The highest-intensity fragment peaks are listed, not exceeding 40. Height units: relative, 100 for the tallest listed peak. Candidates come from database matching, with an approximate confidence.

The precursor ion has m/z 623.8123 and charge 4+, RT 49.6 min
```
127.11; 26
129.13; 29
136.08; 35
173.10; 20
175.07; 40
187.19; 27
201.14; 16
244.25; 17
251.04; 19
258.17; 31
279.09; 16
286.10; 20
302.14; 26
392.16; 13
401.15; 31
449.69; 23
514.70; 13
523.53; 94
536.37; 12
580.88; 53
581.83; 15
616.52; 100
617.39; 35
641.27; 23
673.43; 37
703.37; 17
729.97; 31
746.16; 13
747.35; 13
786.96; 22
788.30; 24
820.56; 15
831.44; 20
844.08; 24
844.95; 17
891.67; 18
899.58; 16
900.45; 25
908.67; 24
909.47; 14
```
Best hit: VWDYIENNNLADFPRPVHHR
Conf.: 99%
Modifications: none; Molecular formula: C113H162N34O31; Error: +2.2 ppm; Share of listed intensity explained: 53%; Bond coverage: 11 of 19; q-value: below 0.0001; Precursor neutral mass: 2491.220 Da; Stretches of unproven order: V1-W2, Y4-I5, N9-L10, P14-H19
Annotated peaks:
```
127.11; 26 (?)
129.13; 29 (?)
136.08; 35 (immonium Y)
173.10; 20 (?)
175.07; 40 (y1)
187.19; 27 (?)
201.14; 16 (?)
244.25; 17 (?)
251.04; 19 (?)
258.17; 31 (a2)
279.09; 16 (?)
286.10; 20 (b2)
302.14; 26 (?)
392.16; 13 (?)
401.15; 31 (b3)
449.69; 23 (y7^2)
514.70; 13 (?)
523.53; 94 (y8^2)
536.37; 12 (?)
580.88; 53 (y9^2)
581.83; 15 (?)
616.52; 100 (y10^2)
617.39; 35 (?)
641.27; 23 (?)
673.43; 37 (?)
703.37; 17 (?)
729.97; 31 (y12^2)
746.16; 13 (?)
747.35; 13 (?)
786.96; 22 (y13^2)
788.30; 24 (b6-18)
820.56; 15 (?)
831.44; 20 (?)
844.08; 24 (y14^2)
844.95; 17 (?)
891.67; 18 (?)
899.58; 16 (y15-18^2)
900.45; 25 (?)
908.67; 24 (y15^2)
909.47; 14 (?)
```

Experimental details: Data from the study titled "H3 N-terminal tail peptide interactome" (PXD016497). Species of origin: Xenopus laevis. Sample details: material: egg extract; extract: biotinylated H3.3 N-terminal tail peptide pull-down, streptavidin beads. The digestion used trypsin. Fragmentation: HCD; instrument: Orbitrap Fusion. Low-resolution MS/MS; allow 0.5 m/z on fragment masses.